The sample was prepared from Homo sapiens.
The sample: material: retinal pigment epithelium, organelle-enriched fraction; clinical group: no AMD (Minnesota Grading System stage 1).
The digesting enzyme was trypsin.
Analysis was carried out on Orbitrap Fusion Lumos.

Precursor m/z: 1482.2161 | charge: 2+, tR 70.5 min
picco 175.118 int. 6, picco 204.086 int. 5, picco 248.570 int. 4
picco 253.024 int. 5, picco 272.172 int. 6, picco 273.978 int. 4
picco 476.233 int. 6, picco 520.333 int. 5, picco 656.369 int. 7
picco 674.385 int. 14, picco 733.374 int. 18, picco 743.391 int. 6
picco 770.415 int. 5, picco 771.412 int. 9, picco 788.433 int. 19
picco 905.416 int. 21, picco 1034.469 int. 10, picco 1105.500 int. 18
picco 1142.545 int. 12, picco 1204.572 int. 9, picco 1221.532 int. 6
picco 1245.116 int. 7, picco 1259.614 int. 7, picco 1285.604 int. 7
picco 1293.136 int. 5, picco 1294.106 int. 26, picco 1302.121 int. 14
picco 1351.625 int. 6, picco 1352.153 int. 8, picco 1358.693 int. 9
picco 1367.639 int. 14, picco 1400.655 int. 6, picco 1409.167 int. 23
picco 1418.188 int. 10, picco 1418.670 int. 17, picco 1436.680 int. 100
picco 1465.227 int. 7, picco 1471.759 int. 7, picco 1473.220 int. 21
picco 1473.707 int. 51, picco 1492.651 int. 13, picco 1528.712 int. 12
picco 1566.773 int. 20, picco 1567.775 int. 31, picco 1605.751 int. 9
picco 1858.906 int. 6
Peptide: KTFPTVNPSTGEVIC[Carbamidomethyl]QVAEGDKEDVDK
Certainty: confident
Molecular formula: C126H203N33O47S
Theoretical neutral mass: 2962.4230 Da
Bonds covered: 16 of 26
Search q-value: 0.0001
Precursor neutral mass: 2962.418 Da
Matched peaks:
- 476.233: y4
- 733.374: y6
- 905.416: y8
- 1034.469: y9
- 1105.500: y10
- 1204.572: y11
- 1492.651: y13
- 1605.751: y14
- 1294.106: y24^2+
- 1367.639: y25^2+
- 1418.188: y26^2+
- 674.385: b6
- 788.433: b7
- 1259.614: b12
- 1358.693: b13
- 1471.759: b14
- 1858.906: b17
- 1302.121: b24^2+
- 1409.167: b26^2+
- 1285.604: y24-NH3^2+
- 656.369: b6-H2O
- 770.415: b7-H2O
- 771.412: b7-NH3
- 1293.136: b24-H2O^2+
- 1400.655: b26-NH3^2+
- 1473.220: precursor-H2O^2+
- 1473.707: precursor-NH3^2+